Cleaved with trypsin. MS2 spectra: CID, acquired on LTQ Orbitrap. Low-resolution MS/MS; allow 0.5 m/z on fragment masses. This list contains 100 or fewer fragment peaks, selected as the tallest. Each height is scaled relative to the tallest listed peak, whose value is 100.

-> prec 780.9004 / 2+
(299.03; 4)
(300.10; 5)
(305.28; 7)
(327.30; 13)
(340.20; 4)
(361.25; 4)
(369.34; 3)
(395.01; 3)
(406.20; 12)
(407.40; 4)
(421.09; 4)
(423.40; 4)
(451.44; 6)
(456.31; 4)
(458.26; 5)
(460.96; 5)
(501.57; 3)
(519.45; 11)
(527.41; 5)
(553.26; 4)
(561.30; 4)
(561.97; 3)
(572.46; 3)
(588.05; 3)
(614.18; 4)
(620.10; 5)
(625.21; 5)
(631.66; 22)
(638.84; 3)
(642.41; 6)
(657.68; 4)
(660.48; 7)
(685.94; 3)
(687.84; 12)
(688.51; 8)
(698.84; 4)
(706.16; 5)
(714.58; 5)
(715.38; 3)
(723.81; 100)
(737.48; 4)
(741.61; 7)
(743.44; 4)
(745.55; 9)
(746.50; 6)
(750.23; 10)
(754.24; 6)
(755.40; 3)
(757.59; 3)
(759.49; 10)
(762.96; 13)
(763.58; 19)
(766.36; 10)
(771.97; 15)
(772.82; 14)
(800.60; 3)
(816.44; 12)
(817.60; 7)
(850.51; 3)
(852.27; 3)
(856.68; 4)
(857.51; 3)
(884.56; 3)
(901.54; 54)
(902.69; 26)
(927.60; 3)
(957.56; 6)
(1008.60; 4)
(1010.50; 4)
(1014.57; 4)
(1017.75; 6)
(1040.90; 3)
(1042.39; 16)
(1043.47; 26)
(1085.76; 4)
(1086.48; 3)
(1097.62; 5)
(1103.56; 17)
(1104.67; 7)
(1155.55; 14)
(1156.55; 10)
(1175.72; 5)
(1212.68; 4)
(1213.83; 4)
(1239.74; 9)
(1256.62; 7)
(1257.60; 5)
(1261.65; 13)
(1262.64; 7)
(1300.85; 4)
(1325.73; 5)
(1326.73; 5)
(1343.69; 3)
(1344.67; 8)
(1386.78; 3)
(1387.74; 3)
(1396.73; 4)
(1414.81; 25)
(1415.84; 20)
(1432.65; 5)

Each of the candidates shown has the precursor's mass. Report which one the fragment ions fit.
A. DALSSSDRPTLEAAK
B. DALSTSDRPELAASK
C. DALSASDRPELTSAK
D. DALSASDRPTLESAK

Final answer: C, DALSASDRPELTSAK. b and y ions that find a matching peak: 10 for A, 11 for B, 21 for C and 18 for D.

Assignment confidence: confident, 99%
Fragment annotation:
* 300.10 = b3
* 305.28 = y3
* 406.20 = y4
* 407.40 = y4+i
* 458.26 = b5
* 519.45 = y5
* 631.66 = y12²⁺
* 687.84 = y13²⁺
* 723.81 = y14²⁺
* 745.55 = y7
* 771.97 = precursor-H2O²⁺
* 816.44 = b8
* 817.60 = b8+i
* 884.56 = y8-NH3
* 901.54 = y8
* 902.69 = y8+i
* 1042.39 = b10
* 1103.56 = y10
* 1104.67 = y10+i
* 1155.55 = b11
* 1156.55 = b11+i
* 1256.62 = b12
* 1257.60 = b12+i
* 1261.65 = y12
* 1262.64 = y12+i
* 1325.73 = b13-H2O
* 1343.69 = b13
* 1396.73 = b14-H2O
* 1414.81 = b14
* 1415.84 = b14+i